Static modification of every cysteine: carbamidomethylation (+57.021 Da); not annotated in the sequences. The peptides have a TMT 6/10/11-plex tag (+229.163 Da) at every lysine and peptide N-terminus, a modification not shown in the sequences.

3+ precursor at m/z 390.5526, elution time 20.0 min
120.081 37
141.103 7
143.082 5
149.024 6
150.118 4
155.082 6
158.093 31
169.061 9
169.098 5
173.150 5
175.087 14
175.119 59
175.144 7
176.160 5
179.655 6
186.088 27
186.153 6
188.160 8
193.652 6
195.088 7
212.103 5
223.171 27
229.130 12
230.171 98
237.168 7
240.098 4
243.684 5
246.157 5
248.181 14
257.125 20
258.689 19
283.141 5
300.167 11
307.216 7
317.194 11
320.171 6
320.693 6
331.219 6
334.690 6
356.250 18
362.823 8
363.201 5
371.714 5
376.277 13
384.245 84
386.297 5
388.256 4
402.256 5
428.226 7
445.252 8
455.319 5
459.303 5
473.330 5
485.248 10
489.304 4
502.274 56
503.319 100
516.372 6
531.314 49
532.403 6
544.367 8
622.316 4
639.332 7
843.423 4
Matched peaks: 120.081 [Imm-F] | 143.082 [int. AA] | 158.093 [y1-NH3] | 175.119 [y1] | 186.088 [int. GQ] | 195.088 [int. HG] | 229.130 [y2-NH3] | 230.171 [cleaved tag] | 246.157 [y2] | 257.125 [int. GQA] | 300.167 [y3-NH3] | 317.194 [y3] | 320.171 [y6^2] | 334.690 [b4^2] | 356.250 [a2] | 363.201 [b5^2] | 384.245 [b2] | 428.226 [y4-NH3] | 445.252 [y4] | 485.248 [y5-NH3] | 502.274 [y5] | 503.319 [a3] | 531.314 [b3] | 639.332 [y6] | 843.423 [y8]
Sequences that fit:
1) PGFHGQAAR, firm, 99%
PTMs: only the fixed ones; Theoretical neutral mass: 1168.6304 Da; Bond coverage: 8 of 8; From protein: Laminin subunit beta-2 (Lamb2, Q61292); Stretches of unproven order: none

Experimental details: Sampled organism(s): Mus musculus. Recorded for this sample: material: spinal cord, Triton X-100 insoluble fraction; extract: 0.5% Triton X-100 insoluble fraction. Digestion was done with trypsin. Instrument used: Orbitrap Fusion Lumos.